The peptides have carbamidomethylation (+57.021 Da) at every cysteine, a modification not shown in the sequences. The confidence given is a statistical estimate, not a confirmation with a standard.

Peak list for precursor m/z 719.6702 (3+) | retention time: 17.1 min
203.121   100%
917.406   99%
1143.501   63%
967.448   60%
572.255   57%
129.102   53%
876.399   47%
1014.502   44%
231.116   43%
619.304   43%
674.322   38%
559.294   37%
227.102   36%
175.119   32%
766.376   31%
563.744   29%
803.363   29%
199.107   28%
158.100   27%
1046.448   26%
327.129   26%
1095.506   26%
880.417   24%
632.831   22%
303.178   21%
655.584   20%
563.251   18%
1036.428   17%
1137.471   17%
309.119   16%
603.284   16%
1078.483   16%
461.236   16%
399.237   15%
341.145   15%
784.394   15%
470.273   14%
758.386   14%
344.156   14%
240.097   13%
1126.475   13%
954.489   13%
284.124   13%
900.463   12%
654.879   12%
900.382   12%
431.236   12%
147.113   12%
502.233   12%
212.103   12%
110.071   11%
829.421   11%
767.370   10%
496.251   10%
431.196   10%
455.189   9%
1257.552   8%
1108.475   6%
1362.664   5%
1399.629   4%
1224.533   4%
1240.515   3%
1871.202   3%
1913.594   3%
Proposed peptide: MVEAAKGAAANPENEDQQQR (99%)
Formula: C86H141N29O34S | Monoisotopic mass: 2155.9916 Da | Cleavages seen: 15 of 19 | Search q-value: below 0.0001 | Source protein: Talin-2 (TLN2, Q9Y4G6) | Location: 873-892 | Taxon: Homo sapiens | Precursor neutral mass: 2155.989 Da
Assigned peaks:
203.121   100% = a2
917.406   99% = y7
1143.501   63% = y9
967.448   60% = ?
572.255   57% = y9(2+)
129.102   53% = ?
876.399   47% = ?
1014.502   44% = b11
231.116   43% = b2
619.304   43% = ?
674.322   38% = y5
559.294   37% = y4
227.102   36% = int(PE)
175.119   32% = y1
766.376   31% = ?
563.744   29% = y9-NH3(2+)
803.363   29% = y6
199.107   28% = int(PE-CO)
158.100   27% = ?
1046.448   26% = y8
327.129   26% = ?
1095.506   26% = ?
880.417   24% = ?
632.831   22% = ?
303.178   21% = y2
655.584   20% = ?
563.251   18% = y9-H2O(2+)
1036.428   17% = ?
1137.471   17% = ?
309.119   16% = ?
603.284   16% = ?
1078.483   16% = ?
461.236   16% = ?
399.237   15% = ?
341.145   15% = int(NPE)
784.394   15% = ?
470.273   14% = ?
758.386   14% = b8
344.156   14% = ?
240.097   13% = ?
1126.475   13% = y9-NH3
954.489   13% = ?
284.124   13% = ?
900.463   12% = b10
654.879   12% = ?
900.382   12% = y7-NH3
431.236   12% = y3
147.113   12% = ?
502.233   12% = b5
212.103   12% = int(NP)
110.071   11% = ?
829.421   11% = b9
767.370   10% = ?
496.251   10% = ?
431.196   10% = b4
455.189   9% = int(NPEN)
1257.552   8% = y10
1108.475   6% = ?
1362.664   5% = ?
1399.629   4% = y12
1224.533   4% = ?
1240.515   3% = y10-NH3
1871.202   3% = ?
1913.594   3% = ?

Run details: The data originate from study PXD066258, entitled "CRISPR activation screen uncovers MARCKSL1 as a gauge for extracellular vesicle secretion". Taxonomy: Homo sapiens. The peptides come from proteins digested with trypsin. Fragmentation: HCD.